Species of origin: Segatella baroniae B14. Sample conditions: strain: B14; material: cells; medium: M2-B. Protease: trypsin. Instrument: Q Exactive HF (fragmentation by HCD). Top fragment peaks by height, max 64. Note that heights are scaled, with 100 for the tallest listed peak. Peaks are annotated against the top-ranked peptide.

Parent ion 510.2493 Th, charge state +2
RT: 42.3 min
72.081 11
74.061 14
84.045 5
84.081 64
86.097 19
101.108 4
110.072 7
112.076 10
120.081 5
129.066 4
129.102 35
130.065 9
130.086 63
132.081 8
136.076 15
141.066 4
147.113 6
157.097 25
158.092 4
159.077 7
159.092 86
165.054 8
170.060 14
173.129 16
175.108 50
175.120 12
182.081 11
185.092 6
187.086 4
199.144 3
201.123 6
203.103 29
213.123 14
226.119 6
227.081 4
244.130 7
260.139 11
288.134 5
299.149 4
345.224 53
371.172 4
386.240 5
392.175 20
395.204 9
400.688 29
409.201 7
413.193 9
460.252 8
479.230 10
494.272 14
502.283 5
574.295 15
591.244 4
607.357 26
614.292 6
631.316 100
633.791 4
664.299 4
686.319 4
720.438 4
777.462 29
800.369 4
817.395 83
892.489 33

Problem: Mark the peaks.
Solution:
ion	m/z
y_1+ +R	175.120
y_3+ +GI	345.224
y_4+ +D	460.252
y_5+ +N	574.295
y_6+ +G	631.316
y_7+ +W	817.395
y_7++	409.201
b_2+ +TT	203.103
y_1-NH3+	158.092
y_6-NH3+	614.292
y_7-NH3+	800.369
y_7-NH3++	400.688
b_2-H2O+	185.092
b_3-H2O+	371.172
a_1+	74.061
a_2+	175.108
internal-TW-CO	260.139
internal-TW	288.134
Imm-L/I	86.097
Imm-W	159.092

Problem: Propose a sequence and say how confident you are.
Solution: TTWGNDGIR
Probability correct: 0.99
Runners-up: none found

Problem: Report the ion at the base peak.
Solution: The signal at m/z 631.316 corresponds to y_6+, namely the last 6 residues (GNDGIR), charge 1+.